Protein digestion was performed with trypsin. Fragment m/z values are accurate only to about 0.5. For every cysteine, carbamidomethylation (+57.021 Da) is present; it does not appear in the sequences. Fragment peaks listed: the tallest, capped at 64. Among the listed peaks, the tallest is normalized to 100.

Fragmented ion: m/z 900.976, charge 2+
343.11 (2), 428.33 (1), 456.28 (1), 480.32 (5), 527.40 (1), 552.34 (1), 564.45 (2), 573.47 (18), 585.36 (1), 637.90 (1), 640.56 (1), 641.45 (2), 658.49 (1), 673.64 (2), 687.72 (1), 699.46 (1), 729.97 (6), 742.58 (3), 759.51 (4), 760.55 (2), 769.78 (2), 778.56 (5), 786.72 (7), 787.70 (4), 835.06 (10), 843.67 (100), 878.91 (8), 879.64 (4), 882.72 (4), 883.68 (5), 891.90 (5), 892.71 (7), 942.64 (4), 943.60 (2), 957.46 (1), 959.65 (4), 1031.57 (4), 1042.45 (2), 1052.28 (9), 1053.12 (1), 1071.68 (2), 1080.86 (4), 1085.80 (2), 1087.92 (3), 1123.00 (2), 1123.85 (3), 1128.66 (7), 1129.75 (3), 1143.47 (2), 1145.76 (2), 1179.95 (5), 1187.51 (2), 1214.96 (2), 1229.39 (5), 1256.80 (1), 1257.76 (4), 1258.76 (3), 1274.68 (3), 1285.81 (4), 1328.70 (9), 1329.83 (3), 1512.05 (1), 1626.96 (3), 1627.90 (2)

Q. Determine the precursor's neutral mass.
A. Taking the proton mass 1.00728 off the m/z and then multiplying by 2 gives 1799.937 Da.

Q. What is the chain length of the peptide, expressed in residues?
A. The peptide is 16 residues long.

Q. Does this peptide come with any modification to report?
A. Modifications to report: none.

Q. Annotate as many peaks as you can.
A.
y6: 759.51
y8: 959.65
y8²⁺: 480.32
y10²⁺: 573.47
y11: 1274.68
y13²⁺: 729.97
y15²⁺: 843.67
b15: 1626.96
y6-NH3: 742.58
y8-NH3: 942.64
y10-NH3: 1128.66
y11-NH3: 1257.76
y12-NH3: 1328.70
parent-H2O²⁺: 891.90
y6 13C: 760.55
y8-NH3 13C: 943.60
y10-NH3 13C: 1129.75
y11-NH3 13C: 1258.76
y12-NH3 13C: 1329.83
b15 13C: 1627.90

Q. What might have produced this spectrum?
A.
1. DLNIAEGEAETTLLRR: 0.99

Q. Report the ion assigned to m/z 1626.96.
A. Ion b15 is the peak at m/z 1626.96: the first 15 residues (DLNIAEGEAETTLLR), charge 1+.

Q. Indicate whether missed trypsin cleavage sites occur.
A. 1, namely after R15.